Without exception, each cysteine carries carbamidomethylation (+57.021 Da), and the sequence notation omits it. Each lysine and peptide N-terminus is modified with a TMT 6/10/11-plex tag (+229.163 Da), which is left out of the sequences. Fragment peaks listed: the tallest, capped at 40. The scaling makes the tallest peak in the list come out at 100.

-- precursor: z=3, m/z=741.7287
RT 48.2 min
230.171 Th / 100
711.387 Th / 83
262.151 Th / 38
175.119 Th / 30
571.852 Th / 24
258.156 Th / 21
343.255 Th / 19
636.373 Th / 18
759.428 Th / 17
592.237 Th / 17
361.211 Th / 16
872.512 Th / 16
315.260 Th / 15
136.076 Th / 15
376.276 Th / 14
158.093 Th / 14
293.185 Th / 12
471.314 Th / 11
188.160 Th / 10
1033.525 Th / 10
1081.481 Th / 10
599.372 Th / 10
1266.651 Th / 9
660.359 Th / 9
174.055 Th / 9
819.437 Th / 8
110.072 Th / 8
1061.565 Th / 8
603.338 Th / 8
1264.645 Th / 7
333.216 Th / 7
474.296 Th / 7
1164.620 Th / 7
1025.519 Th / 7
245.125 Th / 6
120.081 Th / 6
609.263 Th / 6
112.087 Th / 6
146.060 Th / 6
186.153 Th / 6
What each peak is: {"175.119": "y1", "262.151": "y2", "609.263": "y4", "1081.481": "y8", "343.255": "b1", "471.314": "b2", "599.372": "b3", "571.852": "b6^2", "636.373": "b7^2", "158.093": "y1-NH3", "245.125": "y2-NH3", "592.237": "y4-NH3", "315.260": "a1", "112.087": "immonium R-NH3", "230.171": "intact tag"}
Hits:
1. LQQAKDEITEW[Dioxidation]ESR | fairly confident
Molecular formula: C90[13C]8H157N23[15N]2O33; Cleavages seen: 8 of 13; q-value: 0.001; Source protein: Sorting nexin-1 (Snx1, Q9WV80); Measured neutral mass: 2222.164 Da; Residues the ladder does not order: A4-D6, I8-E10, W11-E12

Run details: Species sampled: Mus musculus. Experimental condition: strain: C57BL/6 background; material: tibialis anterior muscle; health: mixed: healthy and Duchenne muscular dystrophy models; time: 16 weeks of age; multiplexed genotypes: wild type, mdx, mdx52 (3 mice each); fraction: IEF fraction 47. For digestion, trypsin was used. Fragmentation: HCD; instrument: Q Exactive.